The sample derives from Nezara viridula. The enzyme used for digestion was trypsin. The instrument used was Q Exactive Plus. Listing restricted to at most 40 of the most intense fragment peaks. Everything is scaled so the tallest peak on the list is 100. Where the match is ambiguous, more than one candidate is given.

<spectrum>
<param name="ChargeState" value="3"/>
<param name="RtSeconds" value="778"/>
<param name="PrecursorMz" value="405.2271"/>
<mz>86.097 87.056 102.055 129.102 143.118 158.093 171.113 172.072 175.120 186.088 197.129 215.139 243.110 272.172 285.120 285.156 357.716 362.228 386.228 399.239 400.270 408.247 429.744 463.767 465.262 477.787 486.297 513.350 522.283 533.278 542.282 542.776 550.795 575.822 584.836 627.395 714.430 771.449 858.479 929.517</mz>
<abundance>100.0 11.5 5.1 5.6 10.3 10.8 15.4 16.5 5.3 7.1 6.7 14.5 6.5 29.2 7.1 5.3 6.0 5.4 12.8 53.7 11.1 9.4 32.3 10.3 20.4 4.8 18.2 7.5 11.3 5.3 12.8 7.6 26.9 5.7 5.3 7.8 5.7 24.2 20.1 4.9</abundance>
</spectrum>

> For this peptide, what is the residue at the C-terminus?
Arginine (R).

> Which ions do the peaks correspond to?
* 86.097 = Imm-L/I
* 87.056 = Imm-N
* 143.118 = a2
* 158.093 = y1-NH3
* 171.113 = b2
* 172.072 = int(GN)
* 175.120 = y1
* 186.088 = int(NA)
* 243.110 = int(GNA)
* 272.172 = y2
* 285.156 = b3
* 357.716 = y6²⁺
* 386.228 = y7²⁺
* 400.270 = y3
* 429.744 = y8²⁺
* 465.262 = y9²⁺
* 513.350 = y4
* 522.283 = y10²⁺
* 542.282 = y11-NH3²⁺
* 550.795 = y11²⁺
* 627.395 = y5
* 714.430 = y6
* 771.449 = y7
* 858.479 = y8
* 929.517 = y9

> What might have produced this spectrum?
LGNASGSNLKPR, secure, 99%